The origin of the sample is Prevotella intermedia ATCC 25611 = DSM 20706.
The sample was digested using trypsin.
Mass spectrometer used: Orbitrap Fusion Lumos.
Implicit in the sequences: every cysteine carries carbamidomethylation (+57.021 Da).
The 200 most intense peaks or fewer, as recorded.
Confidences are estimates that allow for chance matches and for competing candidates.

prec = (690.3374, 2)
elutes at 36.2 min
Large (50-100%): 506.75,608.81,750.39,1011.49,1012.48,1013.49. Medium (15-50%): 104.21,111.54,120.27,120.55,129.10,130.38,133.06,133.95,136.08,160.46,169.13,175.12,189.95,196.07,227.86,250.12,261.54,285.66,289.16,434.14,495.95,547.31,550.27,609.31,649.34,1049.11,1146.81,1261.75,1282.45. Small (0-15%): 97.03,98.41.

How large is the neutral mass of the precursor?
Mass (neutral) 1378.660 Da, computed as (m/z − 1.00728) × 2.

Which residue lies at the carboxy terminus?
Arginine (R).

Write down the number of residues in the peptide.
A total of 11 residues.

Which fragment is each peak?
[(175.12, "y_1 +R"), (289.16, "y_2 +N"), (550.27, "y_4 +NF"), (649.34, "y_5 +V"), (750.39, "y_6 +T"), (1012.48, "y_8 +DF"), (506.75, "y_8 2+"), (1013.49, "y_8 13C")]

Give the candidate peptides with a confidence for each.
#1 [Gln->pyro-Glu]-QKQDFTVNFNR (confidence 0.99)

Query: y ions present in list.
y1, y2, y4, y5, y6 and y8.

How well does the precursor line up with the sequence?
The calculated value is m/z 690.3388, and the resulting error is -2.0 ppm.